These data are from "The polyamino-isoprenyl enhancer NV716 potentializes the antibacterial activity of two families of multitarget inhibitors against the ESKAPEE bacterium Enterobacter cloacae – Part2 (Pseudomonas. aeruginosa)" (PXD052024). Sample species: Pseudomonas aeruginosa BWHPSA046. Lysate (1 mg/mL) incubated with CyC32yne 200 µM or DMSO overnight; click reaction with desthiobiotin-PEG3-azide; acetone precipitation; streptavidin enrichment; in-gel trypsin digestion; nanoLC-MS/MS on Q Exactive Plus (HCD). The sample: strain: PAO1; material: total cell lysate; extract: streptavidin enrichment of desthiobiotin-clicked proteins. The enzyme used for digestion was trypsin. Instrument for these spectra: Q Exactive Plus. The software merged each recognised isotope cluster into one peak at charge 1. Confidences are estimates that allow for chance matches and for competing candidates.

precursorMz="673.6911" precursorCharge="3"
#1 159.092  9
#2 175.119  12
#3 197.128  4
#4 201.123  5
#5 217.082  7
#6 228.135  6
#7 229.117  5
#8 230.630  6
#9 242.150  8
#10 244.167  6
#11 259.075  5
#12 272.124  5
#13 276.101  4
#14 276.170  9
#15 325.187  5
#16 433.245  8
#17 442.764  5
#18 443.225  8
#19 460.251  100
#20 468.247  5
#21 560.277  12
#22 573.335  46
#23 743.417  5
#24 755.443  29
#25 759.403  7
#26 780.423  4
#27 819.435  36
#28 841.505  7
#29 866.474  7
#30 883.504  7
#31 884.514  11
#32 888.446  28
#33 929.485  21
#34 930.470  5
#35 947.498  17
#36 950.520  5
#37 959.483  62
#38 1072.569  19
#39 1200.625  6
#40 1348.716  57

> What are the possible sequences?
TDFKPVAEALQM[Oxidation]VLPSTR
Probability correct: 0.99

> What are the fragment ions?
y1 175.12
int(PV) 197.13
b2 217.08
y4^2+ 230.63
int(LQ) 242.15
int(AEA) 272.12
int(QM[Oxidation]) 276.10
y2 276.17
y4-NH3 443.23
y4 460.25
int(PVAEA) 468.25
y5 573.34
y7-CH4SO 755.44
b7 759.40
y7 819.44
y8-CH4SO 883.50
b8 888.45
y8-H2O 929.49
y8-NH3 930.47
y8 947.50
b9 959.48
b10 1072.57
b11 1200.63

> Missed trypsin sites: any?
There are none.

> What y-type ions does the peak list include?
y1, y2, y4, y5, y7 and y8.